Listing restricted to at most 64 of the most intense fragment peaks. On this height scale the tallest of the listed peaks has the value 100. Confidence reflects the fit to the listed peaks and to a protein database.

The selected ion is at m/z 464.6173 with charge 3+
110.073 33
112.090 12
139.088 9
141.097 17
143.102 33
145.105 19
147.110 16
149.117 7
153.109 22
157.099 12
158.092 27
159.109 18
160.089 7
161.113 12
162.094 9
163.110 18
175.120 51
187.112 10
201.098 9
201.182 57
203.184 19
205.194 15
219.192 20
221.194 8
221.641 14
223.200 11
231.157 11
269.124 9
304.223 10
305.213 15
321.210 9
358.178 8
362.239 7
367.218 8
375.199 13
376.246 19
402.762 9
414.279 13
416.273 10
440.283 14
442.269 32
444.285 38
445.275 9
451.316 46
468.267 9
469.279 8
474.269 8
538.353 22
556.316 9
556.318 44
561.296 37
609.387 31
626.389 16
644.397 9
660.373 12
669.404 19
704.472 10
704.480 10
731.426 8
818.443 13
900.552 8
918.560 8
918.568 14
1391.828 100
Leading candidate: [+304.2054]-RISAVSVAER (prob. 0.90)
Calculated mass: 1390.8199 Da | Protein match: ATP-dependent RNA helicase A (DHX9, Q08211) | Protein positions: 447-456 | Precursor neutral mass: 1390.830 Da | Stretches of unproven order: S3-A4, A8-E9
Peak labels: 158.09 y1-NH3; 175.12 y1; 231.16 b1^2+; 305.21 whole tag; 358.18 y3-NH3; 375.20 y3; 416.27 b5^2+; 474.27 y4; 561.30 y5; 644.40 b3-NH3; 660.37 y6; 818.44 y8; 900.55 b6-H2O; 918.57 b6; 1391.83 precursor

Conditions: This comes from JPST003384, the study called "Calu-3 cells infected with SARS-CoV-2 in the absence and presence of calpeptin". Taxon: Homo sapiens. Sample details: strain: Calu-3; material: cells. Digestion was done with trypsin. Acquired on TripleTOF 5600.